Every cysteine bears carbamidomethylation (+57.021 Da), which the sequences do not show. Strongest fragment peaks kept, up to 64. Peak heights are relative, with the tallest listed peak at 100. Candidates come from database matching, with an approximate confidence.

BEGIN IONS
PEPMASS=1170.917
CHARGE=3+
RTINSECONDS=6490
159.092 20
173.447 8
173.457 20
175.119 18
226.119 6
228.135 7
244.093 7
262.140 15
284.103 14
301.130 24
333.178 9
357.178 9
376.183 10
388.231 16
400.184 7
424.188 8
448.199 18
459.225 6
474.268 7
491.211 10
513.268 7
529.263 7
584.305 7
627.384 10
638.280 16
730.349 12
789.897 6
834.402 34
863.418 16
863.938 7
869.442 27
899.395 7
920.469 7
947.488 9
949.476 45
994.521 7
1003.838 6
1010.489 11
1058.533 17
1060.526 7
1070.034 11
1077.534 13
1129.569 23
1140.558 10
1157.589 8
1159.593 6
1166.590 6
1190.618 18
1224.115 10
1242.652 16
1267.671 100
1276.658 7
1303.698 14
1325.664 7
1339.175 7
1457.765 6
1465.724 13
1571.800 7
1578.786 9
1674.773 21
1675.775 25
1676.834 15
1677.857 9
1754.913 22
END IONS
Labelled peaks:
- 262.140: y2 +DK
- 376.183: y3 +N
- 491.211: y4 +D
- 638.280: y5 +F
- 834.402: y7 +PV
- 947.488: y8 +L
- 529.263: b5
- 1339.175: b24^2
Sequence: VDKGEMATQALSIMEDRPHQINVLPVFDNDK
Match probability: 90%
Elemental formula: C151H244N42O50S2 | Share of listed intensity explained: 12% | Bond coverage: 7 of 30 | Protein's organism: Fusobacterium nucleatum | Measured neutral mass: 3509.729 Da | Order taken from the database: V1-E5, M6-V23, P25-V26, D30-K31

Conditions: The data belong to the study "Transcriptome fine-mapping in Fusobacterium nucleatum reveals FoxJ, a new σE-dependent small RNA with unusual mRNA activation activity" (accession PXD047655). This sample is of Fusobacterium nucleatum subsp. nucleatum ATCC 23726 origin. Enzymatic digestion was performed using trypsin. The instrument in this experiment was Orbitrap Fusion; ions were fragmented by HCD.